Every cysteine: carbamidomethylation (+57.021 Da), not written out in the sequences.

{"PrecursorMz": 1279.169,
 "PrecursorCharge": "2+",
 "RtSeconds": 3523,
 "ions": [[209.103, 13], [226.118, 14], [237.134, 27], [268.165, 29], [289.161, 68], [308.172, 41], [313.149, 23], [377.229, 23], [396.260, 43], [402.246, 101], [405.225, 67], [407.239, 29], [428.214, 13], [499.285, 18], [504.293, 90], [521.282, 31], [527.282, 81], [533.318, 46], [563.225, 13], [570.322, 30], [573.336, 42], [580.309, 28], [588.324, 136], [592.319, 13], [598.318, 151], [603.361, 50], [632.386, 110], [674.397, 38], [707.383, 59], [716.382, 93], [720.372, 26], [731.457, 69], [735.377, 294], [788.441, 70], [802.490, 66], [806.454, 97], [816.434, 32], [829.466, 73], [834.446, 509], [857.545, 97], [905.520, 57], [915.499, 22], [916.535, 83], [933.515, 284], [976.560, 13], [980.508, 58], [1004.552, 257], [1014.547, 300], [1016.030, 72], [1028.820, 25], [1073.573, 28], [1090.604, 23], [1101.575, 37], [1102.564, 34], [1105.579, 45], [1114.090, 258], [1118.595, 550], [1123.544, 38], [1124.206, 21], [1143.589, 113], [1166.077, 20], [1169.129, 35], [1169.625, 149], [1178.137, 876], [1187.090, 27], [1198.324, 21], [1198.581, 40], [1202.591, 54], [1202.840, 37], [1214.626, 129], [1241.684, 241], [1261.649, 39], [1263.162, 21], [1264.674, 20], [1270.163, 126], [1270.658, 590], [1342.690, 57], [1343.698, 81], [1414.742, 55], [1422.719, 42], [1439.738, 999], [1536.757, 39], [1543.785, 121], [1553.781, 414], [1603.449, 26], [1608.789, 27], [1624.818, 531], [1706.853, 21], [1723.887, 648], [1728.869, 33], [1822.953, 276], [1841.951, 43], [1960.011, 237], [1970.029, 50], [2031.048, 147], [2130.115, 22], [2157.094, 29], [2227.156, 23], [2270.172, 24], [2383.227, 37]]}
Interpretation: SDKPVAHVVANPQAEGQLQWLNR
Reliability: high, 99%
Theoretical neutral mass: 2556.3197 Da; Intensity explained: 87%; Stretches of unproven order: S1-D2, G16-Q17
Peak assignments: 209.103 (int(AH)), 226.118 (int(PQ)), 237.134 (int(HV)), 268.165 (int(PVA)), 289.161 (y2), 308.172 (int(VAH)), 313.149 (b3-H2O), 396.260 (int(KPVA)), 402.246 (y3), 405.225 (int(PVAH)), 407.239 (int(VAHV)), 428.214 (b4), 499.285 (a5), 504.293 (int(PVAHV)), 527.282 (b5), 570.322 (a6), 580.309 (b6-H2O), 588.324 (y4), 598.318 (b6), 603.361 (int(PVAHVV)), 707.383 (a7), 716.382 (y5), 720.372 (y12++), 735.377 (b7), 806.454 (a8), 816.434 (b8-H2O), 829.466 (y6), 834.446 (b8), 905.520 (a9), 915.499 (b9-H2O), 933.515 (b9), 976.560 (a10), 980.508 (y17++), 1004.552 (b10), 1014.547 (y8), 1016.030 (y18++), 1090.604 (a11), 1101.575 (b11-NH3), 1105.579 (y20-NH3++), 1114.090 (y20++), 1118.595 (b11), 1143.589 (y9), 1169.129 (y21-H2O++), 1169.625 (y21-NH3++), 1178.137 (y21++), 1214.626 (y10), 1270.163 (p-H2O++), 1270.658 (p-NH3++), 1342.690 (y11), 1343.698 (b13), 1414.742 (b14), 1422.719 (y12-NH3), 1439.738 (y12), 1536.757 (y13-NH3), 1543.785 (b15), 1553.781 (y13), 1624.818 (y14), 1706.853 (y15-NH3), 1723.887 (y15), 1728.869 (b17), 1822.953 (y16), 1841.951 (b18), 1960.011 (y17), 2031.048 (y18), 2130.115 (y19), 2227.156 (y20), 2383.227 (b22)

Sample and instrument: The material is from Homo sapiens. The sample: strain: A549; material: cells; treatment: TNF-alpha; extract: FLAG-TNF receptor complex pull-down, in-gel digestion; method: SILAC labelling; fraction: 8. Tandem mass spectra were obtained by HCD.